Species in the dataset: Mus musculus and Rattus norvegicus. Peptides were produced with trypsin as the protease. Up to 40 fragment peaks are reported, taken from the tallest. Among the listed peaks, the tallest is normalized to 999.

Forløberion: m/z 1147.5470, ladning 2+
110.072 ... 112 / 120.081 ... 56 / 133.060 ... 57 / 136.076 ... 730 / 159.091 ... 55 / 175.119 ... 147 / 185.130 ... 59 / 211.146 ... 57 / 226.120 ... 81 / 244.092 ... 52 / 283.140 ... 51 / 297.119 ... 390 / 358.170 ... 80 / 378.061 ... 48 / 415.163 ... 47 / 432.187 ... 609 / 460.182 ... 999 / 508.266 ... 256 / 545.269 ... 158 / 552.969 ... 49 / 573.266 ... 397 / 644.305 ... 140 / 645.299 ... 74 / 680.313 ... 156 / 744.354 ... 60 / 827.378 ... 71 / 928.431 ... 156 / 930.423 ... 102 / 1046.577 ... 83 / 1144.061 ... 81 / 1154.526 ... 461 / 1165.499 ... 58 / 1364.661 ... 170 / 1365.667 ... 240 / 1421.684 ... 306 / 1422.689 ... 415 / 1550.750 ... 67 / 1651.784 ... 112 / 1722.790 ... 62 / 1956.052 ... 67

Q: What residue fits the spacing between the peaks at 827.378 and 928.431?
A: Here the gap is 101.053, a match for threonine (T) with its residue mass of 101.048.

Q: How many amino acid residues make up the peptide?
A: Residue count: 20.

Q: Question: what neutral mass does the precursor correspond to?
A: Subtract 1.00728 from the m/z and multiply the result by 2: 2293.079 Da.

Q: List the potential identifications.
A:
  (pyro)-QNAYIATQGPLPETFGDFWR (0.99)

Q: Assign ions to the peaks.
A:
ion	m/z
y1	175.119
y3	508.266
y5	680.313
y6	827.378
y7	928.431
y9	1154.526
y11	1364.661
y12	1421.684
b3	297.119
b4	460.182
b5	573.266
b6	644.305
b9	930.423
a4	432.187
a5	545.269
IA internal	185.130
PL internal	211.146
QGP internal	283.140
ATQG internal	358.170
imm(F)	120.081
imm(Y)	136.076
imm(W)	159.091
y11+i	1365.667
y12+i	1422.689

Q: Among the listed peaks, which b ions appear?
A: b3, b4, b5, b6 and b9.

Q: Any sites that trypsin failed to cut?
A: Count: 0.

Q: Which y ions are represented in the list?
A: y1, y3, y5, y6, y7, y9, y11 and y12.